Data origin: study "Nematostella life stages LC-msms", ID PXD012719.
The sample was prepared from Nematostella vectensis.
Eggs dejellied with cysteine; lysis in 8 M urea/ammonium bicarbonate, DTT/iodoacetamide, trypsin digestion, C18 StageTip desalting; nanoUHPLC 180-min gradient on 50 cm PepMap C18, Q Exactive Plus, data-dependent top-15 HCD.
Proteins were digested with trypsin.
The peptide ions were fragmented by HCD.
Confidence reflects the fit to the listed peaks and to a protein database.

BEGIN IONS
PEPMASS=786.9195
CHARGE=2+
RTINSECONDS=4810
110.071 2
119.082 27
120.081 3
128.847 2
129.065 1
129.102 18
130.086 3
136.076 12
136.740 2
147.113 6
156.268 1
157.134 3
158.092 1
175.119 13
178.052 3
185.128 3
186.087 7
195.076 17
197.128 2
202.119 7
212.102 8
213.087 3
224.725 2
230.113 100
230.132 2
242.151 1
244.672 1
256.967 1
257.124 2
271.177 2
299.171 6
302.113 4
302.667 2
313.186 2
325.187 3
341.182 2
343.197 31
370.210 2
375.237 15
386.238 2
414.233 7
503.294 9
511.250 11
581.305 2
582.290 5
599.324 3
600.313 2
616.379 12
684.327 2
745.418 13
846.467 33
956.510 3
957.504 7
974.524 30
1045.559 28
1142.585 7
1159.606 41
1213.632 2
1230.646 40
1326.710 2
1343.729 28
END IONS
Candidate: TQLANAQTELQSLR
Conf.: secure
Molecular formula: C65H113N21O24; Error: -1.5 ppm; Cleavages seen: 11 of 13; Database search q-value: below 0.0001; Order not shown by the fragments: T1-Q2, S12-L13
Fragment matches: LA-CO internal 157.134, y(1)-NH3 158.092, y(1) 175.119, LA internal 185.128, AN internal 186.087, a(2) 202.119, b(2)-H2O 212.102, b(2)-NH3 213.087, b(2) 230.113, QL internal 242.151, ANA internal 257.124, y(2)-NH3 271.177, LAN internal 299.171, QLA internal 313.186, b(3)-H2O 325.187, b(3) 343.197, LANA internal 370.210, y(3) 375.237, a(4) 386.238, b(4) 414.233, y(4) 503.294, b(5)-NH3 511.250, b(6)-H2O 581.305, b(6)-NH3 582.290, b(6) 599.324, y(5) 616.379, y(6) 745.418, y(7) 846.467, y(8)-H2O 956.510, y(8)-NH3 957.504, y(8) 974.524, y(9) 1045.559, y(10)-NH3 1142.585, y(10) 1159.606, y(11)-NH3 1213.632, y(11) 1230.646, y(12)-NH3 1326.710, y(12) 1343.729